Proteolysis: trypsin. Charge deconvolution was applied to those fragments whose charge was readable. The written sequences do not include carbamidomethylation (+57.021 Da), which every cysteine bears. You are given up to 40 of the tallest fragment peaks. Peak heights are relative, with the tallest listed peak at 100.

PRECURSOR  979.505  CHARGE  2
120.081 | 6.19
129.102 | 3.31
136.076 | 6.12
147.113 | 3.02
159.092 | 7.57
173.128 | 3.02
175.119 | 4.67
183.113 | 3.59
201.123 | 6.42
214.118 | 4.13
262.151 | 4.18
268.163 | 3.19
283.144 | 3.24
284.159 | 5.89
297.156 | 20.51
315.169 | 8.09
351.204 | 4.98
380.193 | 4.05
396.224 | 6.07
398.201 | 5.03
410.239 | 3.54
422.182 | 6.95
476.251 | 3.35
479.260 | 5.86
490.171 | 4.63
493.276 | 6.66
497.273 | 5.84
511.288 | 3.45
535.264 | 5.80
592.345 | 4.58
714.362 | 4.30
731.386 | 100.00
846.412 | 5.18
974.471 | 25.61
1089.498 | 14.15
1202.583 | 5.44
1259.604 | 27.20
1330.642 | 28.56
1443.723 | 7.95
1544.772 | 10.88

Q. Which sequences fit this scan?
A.
1. GGVTVTIAGLDGADPVLCSR | 0.99

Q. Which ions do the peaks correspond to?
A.
int. VT-28 173.128
y_1 175.119
int. VT-18 183.113
int. VT 201.123
b_3 214.118
y_2 262.151
b_4-18 297.156
b_4 315.169
b_5-18 396.224
y_3 422.182
b_6-18 497.273
y_4 535.264
y_6-17 714.362
y_6 731.386
y_7 846.412
y_9 974.471
y_10 1089.498
y_11 1202.583
y_12 1259.604
y_13 1330.642
y_14 1443.723
y_15 1544.772

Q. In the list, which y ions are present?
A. y1, y2, y3, y4, y6, y7, y9, y10, y11, y12, y13, y14 and y15.

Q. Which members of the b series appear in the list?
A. b3 and b4.